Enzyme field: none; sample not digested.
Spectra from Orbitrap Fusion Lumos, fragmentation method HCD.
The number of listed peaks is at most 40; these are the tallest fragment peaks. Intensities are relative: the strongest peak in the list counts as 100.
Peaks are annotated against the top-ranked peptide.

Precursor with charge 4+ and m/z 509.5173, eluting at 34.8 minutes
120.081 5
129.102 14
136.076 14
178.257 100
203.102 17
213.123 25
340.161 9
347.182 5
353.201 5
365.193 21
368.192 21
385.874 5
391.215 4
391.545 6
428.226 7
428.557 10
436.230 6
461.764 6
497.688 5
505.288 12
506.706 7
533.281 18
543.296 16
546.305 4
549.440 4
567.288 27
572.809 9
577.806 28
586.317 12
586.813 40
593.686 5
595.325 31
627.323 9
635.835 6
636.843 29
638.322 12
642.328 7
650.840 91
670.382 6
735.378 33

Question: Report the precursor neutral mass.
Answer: Take the m/z, subtract 1.00728, multiply what remains by 4, and you get 2034.040 Da.

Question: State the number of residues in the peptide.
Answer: The peptide has 18 residues.

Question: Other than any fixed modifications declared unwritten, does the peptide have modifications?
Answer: No modification to report.

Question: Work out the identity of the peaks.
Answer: 203.102 is y2+ +PS; 340.161 is y3+ +H; 567.288 is y5+ +NL; 638.322 is y6+ +A; 735.378 is y7+ +P; 368.192 is y7++; 428.226 is b4+; 461.764 is b8++; 543.296 is b9++ +Y; 586.813 is b10++ +S; 391.545 is b10+++; 650.840 is b11++ +Q; 577.806 is b10-H2O++; 642.328 is b11-NH3++; 365.193 is int(NLH); 436.230 is int(ANLH); 533.281 is int(PANLH); 136.076 is imm. Y

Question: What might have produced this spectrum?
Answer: SPSRLPRQYSQPANLHPS, confident

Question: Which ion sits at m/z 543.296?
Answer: m/z 543.296 is b9++: the first 9 residues (SPSRLPRQY), charge 2+.